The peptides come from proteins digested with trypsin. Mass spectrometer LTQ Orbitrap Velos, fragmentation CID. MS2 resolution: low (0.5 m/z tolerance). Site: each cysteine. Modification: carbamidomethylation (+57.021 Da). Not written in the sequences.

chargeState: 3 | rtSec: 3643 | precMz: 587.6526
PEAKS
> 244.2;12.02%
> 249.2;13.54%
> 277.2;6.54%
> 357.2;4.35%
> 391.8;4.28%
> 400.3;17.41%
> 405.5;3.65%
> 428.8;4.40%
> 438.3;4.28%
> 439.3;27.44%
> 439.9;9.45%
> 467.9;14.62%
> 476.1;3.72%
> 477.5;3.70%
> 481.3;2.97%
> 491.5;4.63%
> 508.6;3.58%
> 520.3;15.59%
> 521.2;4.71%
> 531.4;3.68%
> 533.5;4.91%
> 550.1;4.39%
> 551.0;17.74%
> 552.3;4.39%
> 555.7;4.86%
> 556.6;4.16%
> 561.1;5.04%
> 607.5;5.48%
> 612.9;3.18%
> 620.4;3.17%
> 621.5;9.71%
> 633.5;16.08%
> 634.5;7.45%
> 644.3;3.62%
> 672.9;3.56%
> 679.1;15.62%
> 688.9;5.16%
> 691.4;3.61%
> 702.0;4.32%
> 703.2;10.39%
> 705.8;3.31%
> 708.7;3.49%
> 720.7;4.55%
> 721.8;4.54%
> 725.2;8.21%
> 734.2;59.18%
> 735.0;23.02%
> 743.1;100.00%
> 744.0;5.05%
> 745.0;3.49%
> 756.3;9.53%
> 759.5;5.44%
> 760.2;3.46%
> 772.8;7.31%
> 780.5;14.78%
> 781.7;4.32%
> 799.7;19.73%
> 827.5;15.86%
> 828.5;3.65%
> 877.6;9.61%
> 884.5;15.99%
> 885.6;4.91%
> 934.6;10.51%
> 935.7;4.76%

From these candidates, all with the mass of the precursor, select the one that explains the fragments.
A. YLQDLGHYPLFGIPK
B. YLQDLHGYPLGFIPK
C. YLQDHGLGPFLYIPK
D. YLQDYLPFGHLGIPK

C

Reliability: secure
Peak annotations: 244.2 is y2 | 249.2 is a2 | 277.2 is b2 | 439.3 is y7^2 | 467.9 is y8^2 | 491.5 is b9^2 | 520.3 is b4 or y4 | 621.5 is y11^2 or b11^2 | 633.5 is y5 | 634.5 is y5 13C | 679.1 is y12^2 | 703.2 is b12^2 | 734.2 is y13-18^2 | 743.1 is y13^2 | 759.5 is b13^2 | 780.5 is y6 | 781.7 is y6 13C | 799.7 is y14^2 | 827.5 is b7 | 828.5 is b7 13C | 877.6 is y7 | 884.5 is b8 | 885.6 is b8 13C | 934.6 is y8 | 935.7 is y8 13C